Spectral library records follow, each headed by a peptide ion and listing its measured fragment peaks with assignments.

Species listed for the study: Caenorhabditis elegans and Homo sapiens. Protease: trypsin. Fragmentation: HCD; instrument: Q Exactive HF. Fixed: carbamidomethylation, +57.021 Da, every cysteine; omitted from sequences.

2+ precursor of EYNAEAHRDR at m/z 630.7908
87.056 6 immonium N
102.055 7 a1
110.072 5 immonium H
112.087 12 immonium R-NH3
113.071 6
136.076 15 immonium Y
158.092 6 y1-NH3
175.119 100 y1
186.087 5 internal NA
247.108 19
265.118 45 a2
275.102 11 b2-H2O
278.113 5 internal YN
290.146 12 y2
293.113 11 b2
327.675 26 y5 2+
389.145 20 b3-H2O
407.156 9 b3
427.716 8 y7 2+
429.219 6 y3-NH3
460.183 7 b4-H2O
476.224 13 y8-NH3 2+
478.192 4 b4
484.737 13 y8 2+
557.755 7 y9-NH3 2+
566.271 40 y9 2+
591.767 5
600.774 7
604.760 5
612.779 5
613.270 21
621.785 69 precursor-H2O 2+
637.317 17 y5-NH3
654.345 6 y5
766.359 13 y6-NH3
794.373 5
837.398 9 y7-NH3
951.440 10 y8-NH3
1086.461 31 b9
1104.470 7
Match confidence: very high